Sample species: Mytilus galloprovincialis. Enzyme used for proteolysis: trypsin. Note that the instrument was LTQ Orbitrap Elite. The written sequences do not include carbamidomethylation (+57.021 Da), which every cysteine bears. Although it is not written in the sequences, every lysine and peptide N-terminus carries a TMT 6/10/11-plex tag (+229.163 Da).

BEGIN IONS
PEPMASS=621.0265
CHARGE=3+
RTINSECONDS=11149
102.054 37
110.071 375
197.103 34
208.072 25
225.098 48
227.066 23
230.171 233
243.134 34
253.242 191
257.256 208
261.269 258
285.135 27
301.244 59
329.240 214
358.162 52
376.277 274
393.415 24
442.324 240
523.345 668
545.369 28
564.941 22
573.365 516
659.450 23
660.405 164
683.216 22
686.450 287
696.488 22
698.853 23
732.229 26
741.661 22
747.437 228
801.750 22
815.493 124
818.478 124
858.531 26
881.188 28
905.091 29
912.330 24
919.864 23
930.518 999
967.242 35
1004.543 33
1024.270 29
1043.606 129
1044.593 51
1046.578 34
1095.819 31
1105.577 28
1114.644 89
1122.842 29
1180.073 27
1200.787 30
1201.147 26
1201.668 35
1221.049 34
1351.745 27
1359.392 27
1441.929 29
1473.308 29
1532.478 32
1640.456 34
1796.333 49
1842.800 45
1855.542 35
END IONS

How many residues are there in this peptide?
Residues: 12.

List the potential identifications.
VIMLEDLASHFK
How sure: 0.99

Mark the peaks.
102.054 = immonium E | 110.071 = immonium H | 197.103 = internal SH-CO | 225.098 = internal SH | 230.171 = tag ion | 243.134 = internal LE | 285.135 = internal HF | 301.244 = a1 | 329.240 = b1 | 358.162 = internal LED | 376.277 = y1 | 442.324 = b2 | 523.345 = y2 | 545.369 = a3 | 573.365 = b3 | 660.405 = y3 | 686.450 = b4 | 747.437 = y4 | 815.493 = b5 | 818.478 = y5 | 930.518 = b6 | 1043.606 = b7 | 1046.578 = y7 | 1114.644 = b8 | 1201.668 = b9

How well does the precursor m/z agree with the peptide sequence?
Taking 621.0268 as the calculated m/z, the error equals -0.4 ppm.